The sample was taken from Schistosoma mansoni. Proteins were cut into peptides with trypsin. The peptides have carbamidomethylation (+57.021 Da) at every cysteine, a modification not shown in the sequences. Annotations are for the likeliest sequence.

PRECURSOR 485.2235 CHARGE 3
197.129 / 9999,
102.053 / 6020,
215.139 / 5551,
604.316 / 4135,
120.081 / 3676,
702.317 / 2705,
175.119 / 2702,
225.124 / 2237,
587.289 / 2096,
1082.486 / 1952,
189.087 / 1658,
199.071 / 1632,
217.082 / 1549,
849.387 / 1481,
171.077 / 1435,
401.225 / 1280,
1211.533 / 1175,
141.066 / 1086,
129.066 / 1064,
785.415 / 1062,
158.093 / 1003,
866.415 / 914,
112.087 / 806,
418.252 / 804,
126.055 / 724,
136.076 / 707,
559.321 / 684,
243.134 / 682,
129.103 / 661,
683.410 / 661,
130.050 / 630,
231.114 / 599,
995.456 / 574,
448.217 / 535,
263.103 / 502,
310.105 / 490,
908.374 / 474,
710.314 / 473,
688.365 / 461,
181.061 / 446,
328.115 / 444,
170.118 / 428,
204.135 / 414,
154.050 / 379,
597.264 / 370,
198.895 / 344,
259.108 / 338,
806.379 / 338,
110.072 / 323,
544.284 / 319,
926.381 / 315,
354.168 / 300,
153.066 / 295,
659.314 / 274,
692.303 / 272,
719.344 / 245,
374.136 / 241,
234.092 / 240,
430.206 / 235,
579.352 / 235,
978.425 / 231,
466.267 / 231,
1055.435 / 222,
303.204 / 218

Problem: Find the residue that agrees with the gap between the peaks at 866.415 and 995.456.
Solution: A residue mass of 129.043, that of glutamate (E), matches the observed gap of 129.041.

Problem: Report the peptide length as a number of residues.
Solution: Its length is 12 residues.

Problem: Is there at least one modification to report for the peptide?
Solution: Modifications to report: none.

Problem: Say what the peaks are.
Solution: 102.053 = a1 | 112.087 = immonium R-17 | 120.081 = immonium F | 158.093 = y1-17 | 175.119 = y1 | 189.087 = internal ES-28 | 199.071 = internal ES-18 | 215.139 = a2 | 217.082 = internal ES | 225.124 = b2-18 | 243.134 = b2 | 263.103 = internal FD | 354.168 = b3-18 | 401.225 = y3-17 | 418.252 = y3 | 430.206 = internal GESR | 587.289 = y5-17 | 597.264 = y10-18(2+) | 604.316 = y5 | 702.317 = y6-17 | 719.344 = y6 | 849.387 = y7-17 | 866.415 = y7 | 978.425 = y8-17 | 995.456 = y8 | 1082.486 = y9 | 1211.533 = y10

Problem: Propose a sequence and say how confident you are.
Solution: ELESEFDGESRR (confidence 0.99)